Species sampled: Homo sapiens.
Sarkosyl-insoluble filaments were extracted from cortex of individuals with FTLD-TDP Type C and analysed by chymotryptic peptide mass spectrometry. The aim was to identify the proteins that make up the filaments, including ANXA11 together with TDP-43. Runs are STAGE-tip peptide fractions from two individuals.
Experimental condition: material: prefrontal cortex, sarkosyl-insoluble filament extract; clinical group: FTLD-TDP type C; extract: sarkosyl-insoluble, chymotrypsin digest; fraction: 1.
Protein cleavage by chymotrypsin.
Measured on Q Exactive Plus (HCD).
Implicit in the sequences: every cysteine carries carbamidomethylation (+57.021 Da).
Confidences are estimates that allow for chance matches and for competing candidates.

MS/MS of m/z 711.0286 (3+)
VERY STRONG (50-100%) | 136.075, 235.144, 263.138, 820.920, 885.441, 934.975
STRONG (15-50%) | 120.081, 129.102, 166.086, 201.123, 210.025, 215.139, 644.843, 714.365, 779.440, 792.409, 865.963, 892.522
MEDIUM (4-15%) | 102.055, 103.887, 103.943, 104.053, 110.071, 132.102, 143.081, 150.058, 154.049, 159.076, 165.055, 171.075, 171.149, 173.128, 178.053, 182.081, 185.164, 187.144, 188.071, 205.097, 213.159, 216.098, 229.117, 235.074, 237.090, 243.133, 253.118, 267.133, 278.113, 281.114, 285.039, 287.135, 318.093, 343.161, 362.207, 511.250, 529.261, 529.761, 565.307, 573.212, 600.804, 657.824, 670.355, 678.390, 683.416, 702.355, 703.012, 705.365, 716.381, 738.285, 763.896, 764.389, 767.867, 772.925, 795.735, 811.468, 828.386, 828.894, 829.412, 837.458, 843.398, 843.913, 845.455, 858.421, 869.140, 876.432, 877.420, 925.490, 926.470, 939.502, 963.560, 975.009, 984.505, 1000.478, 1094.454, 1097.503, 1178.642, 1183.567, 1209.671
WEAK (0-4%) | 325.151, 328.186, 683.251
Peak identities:
| m/z | ion |
|---|---|
| 132.102 | y(1) +L |
| 600.804 | y(10)²⁺ |
| 657.824 | y(11)²⁺ +N |
| 714.365 | y(12)²⁺ +L |
| 763.896 | y(13)²⁺ +V |
| 792.409 | y(14)²⁺ +G |
| 820.920 | y(15)²⁺ +G |
| 885.441 | y(16)²⁺ +E |
| 934.975 | y(17)²⁺ +V |
| 984.505 | y(18)²⁺ +V |
| 263.138 | b(2) +YV |
| 362.207 | b(3) +V |
| 1183.567 | y(10)-NH3 |
| 876.432 | y(16)-H2O²⁺ |
| 926.470 | y(17)-NH3²⁺ |
| 235.144 | a(2) |
| 185.164 | internal VL-CO |
| 201.123 | internal VE-CO |
| 213.159 | internal VL |
| 229.117 | internal VE |
| 328.186 | internal VVE |
| 343.161 | internal VEGG |
| 102.055 | imm E |
| 104.053 | imm M |
| 136.075 | imm Y |
Candidates:
  YVVEGGVLNPACAPEMRRL	99%
Calculated mass: 2130.0714 Da
Cleavages seen: 10 of 18
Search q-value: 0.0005
Protein: Ubiquitin thioesterase OTU1 (YOD1, Q5VVQ6)
Location: 167-185
Species: Homo sapiens
Residues whose order the peaks leave open: P10-R18